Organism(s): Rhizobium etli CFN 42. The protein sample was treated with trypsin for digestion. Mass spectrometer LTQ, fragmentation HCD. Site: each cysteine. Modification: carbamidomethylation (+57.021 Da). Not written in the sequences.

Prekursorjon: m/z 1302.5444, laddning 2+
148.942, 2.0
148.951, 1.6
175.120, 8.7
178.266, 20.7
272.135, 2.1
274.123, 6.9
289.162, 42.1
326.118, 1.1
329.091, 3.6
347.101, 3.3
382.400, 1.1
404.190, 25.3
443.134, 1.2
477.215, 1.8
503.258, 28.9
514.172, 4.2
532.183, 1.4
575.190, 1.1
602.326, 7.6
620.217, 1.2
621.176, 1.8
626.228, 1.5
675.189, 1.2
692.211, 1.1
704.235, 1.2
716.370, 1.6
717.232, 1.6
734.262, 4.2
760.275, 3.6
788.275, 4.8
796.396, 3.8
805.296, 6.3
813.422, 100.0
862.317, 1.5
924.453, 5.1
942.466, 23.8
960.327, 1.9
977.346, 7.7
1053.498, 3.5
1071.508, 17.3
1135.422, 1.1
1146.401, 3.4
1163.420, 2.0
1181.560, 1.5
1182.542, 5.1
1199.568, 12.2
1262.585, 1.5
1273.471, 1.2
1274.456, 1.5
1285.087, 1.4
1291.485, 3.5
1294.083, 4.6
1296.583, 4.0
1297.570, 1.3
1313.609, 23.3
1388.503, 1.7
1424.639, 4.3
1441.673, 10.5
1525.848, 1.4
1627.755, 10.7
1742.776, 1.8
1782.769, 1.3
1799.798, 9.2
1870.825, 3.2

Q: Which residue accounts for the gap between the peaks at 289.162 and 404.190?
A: Subtraction gives 115.028, which matches the residue mass of aspartate (D) (115.027).

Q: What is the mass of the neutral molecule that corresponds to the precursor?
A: Subtract 1.00728 from the m/z and multiply the result by 2: 2603.074 Da.

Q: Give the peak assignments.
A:
y1: 175.120
y2: 289.162
y3: 404.190
y4: 503.258
y5: 602.326
y6: 716.370
y7: 813.422
y8: 942.466
y9: 1071.508
y10: 1199.568
y11: 1313.609
y12: 1441.673
y13: 1627.755
y14: 1742.776
y15: 1799.798
y16: 1870.825
b2: 274.123
b5: 620.217
b6: 734.262
b7: 805.296
b8: 862.317
b9: 977.346
b10: 1163.420
b11: 1291.485
y2-NH3: 272.135
y7-NH3: 796.396
y8-H2O: 924.453
y9-H2O: 1053.498
y10-H2O: 1181.560
y10-NH3: 1182.542
y11-NH3: 1296.583
y12-NH3: 1424.639
y15-NH3: 1782.769
b6-NH3: 717.232
b7-NH3: 788.275
b9-NH3: 960.327
b10-NH3: 1146.401
b11-H2O: 1273.471
b11-NH3: 1274.456
b12-NH3: 1388.503
CEG-H2O internal: 329.091
CEG internal: 347.101

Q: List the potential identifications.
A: LCEGCNAGDWQNQEEPNVVDNR (confident)

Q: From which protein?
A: Penicillin-binding protein 1A (mrcA, Q2K9P0), residues 622 to 643.